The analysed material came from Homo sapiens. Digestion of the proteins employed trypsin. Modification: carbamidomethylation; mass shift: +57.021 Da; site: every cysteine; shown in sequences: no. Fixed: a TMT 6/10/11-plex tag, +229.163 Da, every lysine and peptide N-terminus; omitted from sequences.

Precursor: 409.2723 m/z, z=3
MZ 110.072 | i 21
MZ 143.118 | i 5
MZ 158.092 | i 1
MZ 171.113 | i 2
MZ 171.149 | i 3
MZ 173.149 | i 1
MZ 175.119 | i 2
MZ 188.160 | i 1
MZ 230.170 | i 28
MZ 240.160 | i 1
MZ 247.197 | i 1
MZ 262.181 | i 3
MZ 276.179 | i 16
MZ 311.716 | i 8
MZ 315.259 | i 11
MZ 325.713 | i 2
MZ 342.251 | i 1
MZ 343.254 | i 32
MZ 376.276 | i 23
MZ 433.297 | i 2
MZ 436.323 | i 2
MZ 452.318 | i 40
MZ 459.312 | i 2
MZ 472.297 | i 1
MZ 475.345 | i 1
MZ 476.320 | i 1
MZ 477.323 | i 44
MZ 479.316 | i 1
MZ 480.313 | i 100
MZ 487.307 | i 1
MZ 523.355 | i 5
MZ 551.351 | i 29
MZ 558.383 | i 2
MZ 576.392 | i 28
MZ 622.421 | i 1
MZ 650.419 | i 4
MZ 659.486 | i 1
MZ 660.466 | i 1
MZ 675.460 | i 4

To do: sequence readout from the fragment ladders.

The precursor is at m/z 409.2723, its charge is 3+, and its neutral mass is 1224.795 Da.

Stepping through the y ions from the C-terminus, beginning from water plus a proton (19.018):
y1 376.276: +357.258 = K(+229.16)
y2 477.323: +101.047 = T
y3 576.392: +99.069 = V
y4 675.460: +99.068 = V
Intact peptide (MH+) less the final y ion: 550.34 = an unread stretch

b series, read from the N-terminus, beginning at a proton (1.007):
b1 343.254: +342.247 = L/I with the terminal +229.16
b2 480.313: +137.059 = H
b3 551.351: +71.038 = A
b4 650.419: +99.068 = V
MH+ - H2O - last b ion: 557.37 = an unread stretch

The match is the peptide LHAVVTK. Its calculated mass is 1224.796 Da. Note that the steps do not separate L from I.

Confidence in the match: 99%
Fragment annotation: 110.072 -> imm H; 143.118 -> internal AV-CO; 171.113 -> internal AV; 230.170 -> intact tag; 276.179 -> b3 2+; 315.259 -> a1; 325.713 -> b4 2+; 343.254 -> b1; 376.276 -> y1; 452.318 -> a2; 459.312 -> y2-H2O; 477.323 -> y2; 480.313 -> b2; 523.355 -> a3; 551.351 -> b3; 558.383 -> y3-H2O; 576.392 -> y3; 622.421 -> a4; 650.419 -> b4; 675.460 -> y4